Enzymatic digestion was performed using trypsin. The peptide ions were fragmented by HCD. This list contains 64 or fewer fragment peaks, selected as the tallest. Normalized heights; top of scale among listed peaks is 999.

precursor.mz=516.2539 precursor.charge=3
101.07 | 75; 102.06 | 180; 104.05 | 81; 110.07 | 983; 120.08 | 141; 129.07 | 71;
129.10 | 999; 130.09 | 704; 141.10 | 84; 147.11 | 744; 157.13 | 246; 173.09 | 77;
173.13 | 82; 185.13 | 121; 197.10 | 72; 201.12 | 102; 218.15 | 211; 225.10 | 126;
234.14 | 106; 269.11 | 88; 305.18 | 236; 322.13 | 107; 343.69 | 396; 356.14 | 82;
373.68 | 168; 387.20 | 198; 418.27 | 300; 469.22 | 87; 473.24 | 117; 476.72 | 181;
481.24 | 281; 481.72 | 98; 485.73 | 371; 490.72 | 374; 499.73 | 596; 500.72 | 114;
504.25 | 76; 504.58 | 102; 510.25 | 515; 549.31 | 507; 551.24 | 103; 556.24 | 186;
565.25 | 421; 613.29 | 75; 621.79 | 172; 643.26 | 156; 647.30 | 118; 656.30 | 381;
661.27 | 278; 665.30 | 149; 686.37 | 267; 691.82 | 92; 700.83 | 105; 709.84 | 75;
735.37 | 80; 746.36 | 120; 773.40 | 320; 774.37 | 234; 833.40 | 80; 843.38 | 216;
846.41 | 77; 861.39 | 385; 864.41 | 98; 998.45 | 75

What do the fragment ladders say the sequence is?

Neutral precursor mass: 1545.740 Da, from m/z 516.2539 at charge 3+.

In the y series, reading runs from the C-terminus and begins at water plus a proton (19.018):
y1 147.11: +128.09 = K
y2 218.15: +71.04 = A
y3 305.18: +87.03 = S
y4 418.27: +113.09 = L/I
y5 549.31: +131.04 = M
y6 686.37: +137.06 = H
y7 773.40: +87.03 = S
Last y -> MH+ (whole peptide): 773.35 = a stretch that the mass alone does not identify

b series, reading in from the N-terminus, initial value a proton (1.007):
b? 661.27: +660.26 = a stretch that the mass alone does not identify
b? 861.39: +200.12 = possibly L/I + S, or T + V (order not shown)
b? 998.45: +137.06 = H

Across the two ladders, b 661.27 to the complement of y 773.40: 113.08 = L/I

Combined: [gap 660.26]LSHMLSAK. These steps give only the mass of each gap. Any L could be I.

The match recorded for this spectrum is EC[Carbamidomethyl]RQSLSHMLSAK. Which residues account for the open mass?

660.26 = EC[Carbamidomethyl]RQS (calculated 660.265)
The peptide's calculated mass is 1545.739 Da.

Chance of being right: 99%
Annotation: 101.07 -> immonium Q, 102.06 -> a1, 104.05 -> immonium M, 110.07 -> immonium H, 129.10 -> y1-H2O, 130.09 -> y1-NH3, 147.11 -> y1, 197.10 -> int SH-CO, 201.12 -> y2-NH3, 218.15 -> y2, 225.10 -> int SH, 269.11 -> int HM, 305.18 -> y3, 322.13 -> b5-H2O 2+, 343.69 -> y6 2+, 356.14 -> int SHM, 387.20 -> y7 2+, 418.27 -> y4, 469.22 -> int LSHM, 473.24 -> y12 3+, 490.72 -> b8-H2O 2+, 499.73 -> b8 2+, 510.25 -> parent-H2O 3+, 549.31 -> y5, 556.24 -> b9-H2O 2+, 565.25 -> b9 2+, 621.79 -> b10 2+, 643.26 -> b5-H2O, 656.30 -> b11-H2O 2+, 661.27 -> b5, 665.30 -> b11 2+, 686.37 -> y6, 691.82 -> b12-H2O 2+, 700.83 -> b12 2+, 773.40 -> y7, 833.40 -> a7, 843.38 -> b7-H2O, 861.39 -> b7, 998.45 -> b8